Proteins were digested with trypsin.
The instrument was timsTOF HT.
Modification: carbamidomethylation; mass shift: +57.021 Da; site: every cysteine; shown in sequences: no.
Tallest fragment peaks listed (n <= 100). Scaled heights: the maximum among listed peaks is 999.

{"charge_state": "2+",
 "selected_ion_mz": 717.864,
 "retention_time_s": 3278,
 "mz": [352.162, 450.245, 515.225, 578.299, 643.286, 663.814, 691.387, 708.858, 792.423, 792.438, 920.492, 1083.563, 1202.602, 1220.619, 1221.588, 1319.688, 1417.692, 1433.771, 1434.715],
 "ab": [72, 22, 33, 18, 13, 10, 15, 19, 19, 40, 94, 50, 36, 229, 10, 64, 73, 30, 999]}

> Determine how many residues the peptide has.
Residues: 12.

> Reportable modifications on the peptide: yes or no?
No, nothing to report.

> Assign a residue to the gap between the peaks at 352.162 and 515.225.
Gap 163.063: tyrosine (Y), residue mass 163.063.

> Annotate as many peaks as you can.
y(4)+ 450.245 | y(5)+ +Q 578.299 | y(6)+ +L 691.387 | y(7)+ +T 792.438 | y(8)+ +Q 920.492 | y(9)+ +Y 1083.563 | y(10)+ +H 1220.619 | y(11)+ +V 1319.688 | b(3)+ +DVH 352.162 | b(4)+ +Y 515.225 | b(5)+ +Q 643.286 | y(10)-H2O+ 1202.602 | precursor-H2O++ 708.858 | precursor+ 1434.715

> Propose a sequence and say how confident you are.
  DVHYQTLQAFGR: confident

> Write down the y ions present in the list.
y4, y5, y6, y7, y8, y9, y10 and y11.

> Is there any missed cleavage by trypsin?
No missed cleavages.